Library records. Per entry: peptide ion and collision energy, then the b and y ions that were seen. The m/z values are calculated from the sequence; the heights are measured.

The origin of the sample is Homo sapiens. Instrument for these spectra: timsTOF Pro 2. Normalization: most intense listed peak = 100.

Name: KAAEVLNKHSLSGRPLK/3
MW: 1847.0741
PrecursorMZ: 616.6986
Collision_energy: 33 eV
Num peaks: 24
200.1394 53 b2
260.1969 100 y2
400.2191 37 b4
496.2878 84 b9++
497.7932 53 y9++
499.2875 56 b5
539.8038 57 b10++
561.8408 41 y10++
570.3722 82 y5
596.3458 34 b11++
618.8622 44 y11++
657.4042 79 y6
675.4042 16 y12++
724.9384 63 y13++
726.4145 16 b7
770.4883 62 y7
789.4597 32 y14++
824.9783 15 y15++
851.4916 47 b16++
857.5203 51 y8
860.4968 74 y16++
994.5792 87 y9
1236.7172 16 y11
1349.8011 31 y12

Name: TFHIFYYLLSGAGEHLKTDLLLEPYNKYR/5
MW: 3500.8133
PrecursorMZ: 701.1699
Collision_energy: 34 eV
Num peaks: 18
386.1823 34 b3
420.7218 46 y6++
466.2773 32 y3
486.7343 85 b7++
499.2664 100 b4
541.7851 13 y8++
543.2764 32 b8++
580.3202 12 y4
598.3271 33 y9++
646.3348 46 b5
743.3835 60 y5
809.3981 68 b6
840.4363 68 y6
969.4789 79 y7
972.4614 30 b7
1016.5468 40 y16++
1082.5629 12 y8
1085.5455 46 b8

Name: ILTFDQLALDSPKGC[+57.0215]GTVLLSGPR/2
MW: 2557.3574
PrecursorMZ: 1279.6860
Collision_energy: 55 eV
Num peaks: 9
329.1932 100 y3
642.3933 47 y6
831.4611 56 b7
1015.5823 28 b9
1059.5615 59 y10
1116.5830 13 y11
1341.7307 43 y13
1428.7628 16 y14
1543.7897 13 y15

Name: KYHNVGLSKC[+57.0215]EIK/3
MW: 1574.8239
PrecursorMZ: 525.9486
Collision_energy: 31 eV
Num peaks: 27
260.1969 65 y2
275.1387 32 y4++
292.1656 14 b2
350.1823 97 b6++
382.7022 39 y6++
389.2395 28 y3
406.7243 49 b7++
429.2245 57 b3
439.2442 37 y7++
517.2892 18 y9++
543.2674 17 b4
549.2701 40 y4
574.3106 46 y10++
594.3032 44 b10++
642.3358 25 b5
642.8401 100 y11++
658.8244 51 b11++
677.3651 14 y5
699.3573 45 b6
724.3718 41 y12++
764.3971 28 y6
812.4413 25 b7
877.4811 17 y7
899.4734 60 b8
934.5026 32 y8
1033.5710 37 y9
1147.6140 7 y10

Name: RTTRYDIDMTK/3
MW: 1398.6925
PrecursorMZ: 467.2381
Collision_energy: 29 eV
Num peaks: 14
248.1605 12 y2
258.1561 11 b2
339.6877 13 b5++
379.2010 6 y3
397.2012 62 b6++
453.7432 8 b7++
494.2279 10 y4
511.2567 100 b8++
515.3049 17 b4
576.7770 11 b9++
607.3120 4 y5
627.3008 6 b10++
793.3951 3 b6
885.4022 12 y7

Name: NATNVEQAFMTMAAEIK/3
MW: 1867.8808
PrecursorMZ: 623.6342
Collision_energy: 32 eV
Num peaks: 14
389.2395 14 y3
460.2766 54 y4
500.2463 33 b5
531.3137 76 y5
629.2889 62 b6
662.3542 54 y6
757.3475 20 b7
763.4019 100 y7
828.3846 78 b8
894.4423 51 y8
1041.5107 13 y9
1112.5479 13 y10
1240.6064 16 y11
1369.6490 14 y12